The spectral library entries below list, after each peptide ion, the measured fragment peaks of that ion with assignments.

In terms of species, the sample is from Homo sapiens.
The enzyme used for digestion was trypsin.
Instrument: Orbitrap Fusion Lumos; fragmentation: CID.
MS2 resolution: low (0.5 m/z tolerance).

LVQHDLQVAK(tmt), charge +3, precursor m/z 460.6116
BEGIN PEAKS
443.8=100
447.3=45 = y2
376.2=44 = y1
569.9=43
417.8=33 = b7 2+
502.9=32 = b9 2+
569.1=27
451.6=25 = y6 2+
371.1=18
448.4=18 = y2 isotope
546.3=17 = y3
454.8=16 = p-H2O 3+
438.8=16
442.8=16 = y6-H2O 2+
449.0=13
467.3=13 = b8 2+
445.1=11
834.4=11 = b7
488.5=9
560.6=9
453.4=7
446.0=7
273.7=7
377.2=7 = y1 isotope
442.0=7
584.3=6
297.2=6
422.8=6
434.7=6
402.0=6
221.1=5
370.1=5
489.4=5
575.5=5
409.0=5
433.7=5
633.6=5
223.0=5
504.6=5
242.1=4
401.0=4
634.3=4
394.4=4
417.0=4
225.1=4
375.1=4
547.3=4 = y3 isotope
403.5=4
579.3=4
477.2=4
544.4=4
410.6=4
537.8=3
369.2=3
624.9=3
385.5=3
505.5=3
329.0=3
545.3=3
430.2=3
706.4=3 = b6
368.3=3
419.9=3
494.1=3
END PEAKS
Est. probability: 0.98

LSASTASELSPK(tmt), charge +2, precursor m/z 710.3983
BEGIN PEAKS
473.3=100 = y2
560.3=48 = y3
929.4=28 = b10-H2O
673.4=24 = y4
947.5=23 = b10
701.5=15 = p-H2O 2+
889.5=15 = y6
860.4=14 = b9
911.4=14
842.4=13 = b9-H2O
692.4=10
474.3=10 = y2 isotope
729.3=9 = b8-H2O
747.4=8 = b8
376.3=7 = y1
824.4=7
802.5=6 = y5
561.3=6 = y3 isotope
930.4=6 = b10-H2O isotope
960.5=6 = y7
674.3=6 = y4 isotope
912.6=5
798.4=5
948.4=5 = b10 isotope
890.6=5 = y6 isotope
693.4=5
513.2=3 = b6-H2O
698.6=3
893.4=3
675.4=3
531.2=3
582.2=3
861.4=3 = b9 isotope
472.2=3
816.3=3
666.4=3
598.3=2
1061.6=2 = y8
678.5=2
843.5=2 = b9-H2O isotope
600.3=2 = b7-H2O
616.3=2
608.9=2
688.5=2
542.4=2 = y3-H2O
574.8=2 = y9 2+
495.2=2
684.4=2
672.2=2
1062.6=2 = y8 isotope
667.2=2
970.9=2
580.3=2
685.3=2
748.4=2 = b8 isotope
610.6=2
553.5=2
730.2=2 = b8-H2O isotope
601.5=2
894.4=2
683.4=2
771.4=1
825.3=1
677.7=1
END PEAKS
Est. probability: 0.99

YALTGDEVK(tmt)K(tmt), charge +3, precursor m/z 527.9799
BEGIN PEAKS
618.0=100 = y7 2+
567.4=86 = y6 2+
674.5=70 = y8 2+
450.0=55 = y8 3+
522.0=47 = p-H2O 3+
367.3=27
235.1=20 = b2
416.8=16
481.4=14 = y4 2+
538.9=14 = y5 2+
449.2=13 = b4
516.2=12
444.0=11
207.1=10 = a2
710.1=9 = y9 2+
376.2=9 = y1
603.8=8 = b9 2+
348.1=7 = b3
303.2=6
431.2=5 = b4-H2O
510.0=5
675.4=5
849.4=4 = b8
507.4=4
496.3=4
506.2=3 = b5
467.6=3
750.3=3 = b7
665.6=3
508.5=3
519.4=3
594.7=3
619.2=2
609.1=2
441.3=2
621.3=2 = b6
377.2=2 = y1 isotope
518.6=2
554.7=2
501.5=2
421.2=2 = a4
539.8=2
432.2=2 = b4-H2O isotope
602.6=2
831.4=2
473.4=2
404.3=2
412.0=2
523.4=2
236.1=1
488.1=1
605.1=1
504.5=1
400.1=1
477.1=1
494.6=1
247.0=1
401.2=1
349.1=1
413.0=1
215.1=1
478.5=1
463.1=1
362.8=1
END PEAKS
Est. probability: 0.99

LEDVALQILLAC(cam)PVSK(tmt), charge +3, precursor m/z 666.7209
BEGIN PEAKS
615.4=100 = y9 2+
659.4=98 = y4
410.2=83 = y5 2+
463.3=75 = y2
330.3=72
558.8=71 = y8 2+
429.0=67
334.1=57
502.3=56 = y7 2+
769.3=53 = b7
641.3=48 = b6
648.8=47
654.9=42
679.4=41 = y10 2+
1179.6=39 = b11
882.4=38 = b8
590.5=34 = b11 2+
376.2=34 = y1
995.5=31 = b9
1339.7=26 = b12
620.4=24
554.9=24 = b10 2+
1108.7=24 = b10
768.3=23 = b14 2+
819.4=22 = y5
655.8=21
559.5=21
812.1=20 = b15 2+ or y13-H2O 2+
341.0=20
689.4=20
445.4=19
726.6=18
658.0=18
660.4=15 = y4 isotope
645.4=15
390.3=15
617.4=15
333.1=14
358.3=14 = y1-H2O or b3
688.2=14
698.8=13
623.2=13 = b6-H2O
799.5=13
656.8=13
855.4=13
820.5=12 = y5 isotope
670.4=12 = b12 2+ or y10-H2O 2+
540.5=12
883.4=12 = b8 isotope
621.3=11
652.3=11
703.4=11
777.0=11
603.3=11
647.3=11
587.0=11
613.7=11
996.6=11 = b9 isotope
464.0=11
616.2=11
766.4=11
571.1=11
325.0=11
755.3=10
END PEAKS
Est. probability: 0.99

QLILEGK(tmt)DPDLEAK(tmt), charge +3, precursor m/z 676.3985
BEGIN PEAKS
670.4=100
715.8=98 = y9 2+
837.0=89 = y11 2+
554.8=86
558.3=84
901.5=81 = y6
780.4=71 = y10 2+
376.3=65 = y1
658.1=64
473.3=54
660.5=54
451.4=51
563.9=47 = b8 2+
576.3=43 = y3
667.8=41
716.4=40
517.2=38
893.4=37 = y12 2+
546.4=36
777.1=36
644.6=34
781.4=34
689.4=34 = y4
664.4=33
652.1=33
826.6=32 = b13 2+
447.3=32 = y2
659.3=31
656.9=31
771.1=31
555.6=27
668.7=27
1109.6=26
879.5=26
791.0=25 = b12 2+
643.5=24
786.8=23
902.5=23 = y6 isotope
726.3=23 = b11 2+
596.1=22
842.3=21
661.4=21
557.2=21
355.2=21 = b3
559.9=20
653.1=20
791.7=20
665.5=20
611.2=19
797.5=19
641.4=18
614.2=18
640.2=18
626.1=18
654.4=18 = b6
623.5=18
642.2=17
894.1=17
742.3=17
1126.6=17 = b8
584.0=16
714.5=16
617.9=16
751.5=16
END PEAKS
Est. probability: 0.99